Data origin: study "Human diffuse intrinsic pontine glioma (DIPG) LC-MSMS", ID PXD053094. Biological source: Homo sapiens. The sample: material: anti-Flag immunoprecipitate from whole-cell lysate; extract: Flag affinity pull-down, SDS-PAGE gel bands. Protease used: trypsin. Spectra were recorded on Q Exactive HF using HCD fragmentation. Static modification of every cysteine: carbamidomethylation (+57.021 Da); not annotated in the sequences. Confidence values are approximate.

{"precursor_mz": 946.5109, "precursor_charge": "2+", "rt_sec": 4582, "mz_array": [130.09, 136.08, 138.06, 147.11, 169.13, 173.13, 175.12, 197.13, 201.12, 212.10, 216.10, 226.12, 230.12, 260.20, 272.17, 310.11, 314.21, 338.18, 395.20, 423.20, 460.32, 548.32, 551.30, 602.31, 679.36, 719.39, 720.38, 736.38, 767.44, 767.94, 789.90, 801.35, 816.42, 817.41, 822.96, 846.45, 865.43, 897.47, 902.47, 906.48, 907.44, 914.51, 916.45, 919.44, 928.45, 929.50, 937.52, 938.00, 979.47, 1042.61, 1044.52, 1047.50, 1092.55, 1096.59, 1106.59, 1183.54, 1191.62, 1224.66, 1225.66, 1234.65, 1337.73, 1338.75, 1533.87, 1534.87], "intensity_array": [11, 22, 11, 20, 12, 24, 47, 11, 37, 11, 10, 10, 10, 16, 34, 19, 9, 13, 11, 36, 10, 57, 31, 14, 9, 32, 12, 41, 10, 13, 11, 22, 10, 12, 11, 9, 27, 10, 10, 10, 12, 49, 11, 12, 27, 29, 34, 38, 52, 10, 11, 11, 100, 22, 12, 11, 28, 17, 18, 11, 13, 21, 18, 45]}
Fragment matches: 147.11 (y1), 260.20 (y2), 460.32 (y4), 1106.59 (y9), 1234.65 (y10), 789.90 (y13(2+)), 846.45 (y14(2+)), 201.12 (b2), 314.21 (b3), 1044.52 (b9), 130.09 (y1-NH3), 897.47 (b8-H2O), 173.13 (a2), 914.51 (parent-CH4SO(2+)), 937.52 (parent-H2O(2+)), 938.00 (parent-NH3(2+))
First choice: SLLSQEKEELQM[Oxidation]SLLK (99%)
Explained intensity: 23%
Bond coverage: 8 of 15
Source protein: Thyroid receptor-interacting protein 11 (TRIP11, Q15643)
Species: Homo sapiens
Neutral mass: 1891.007 Da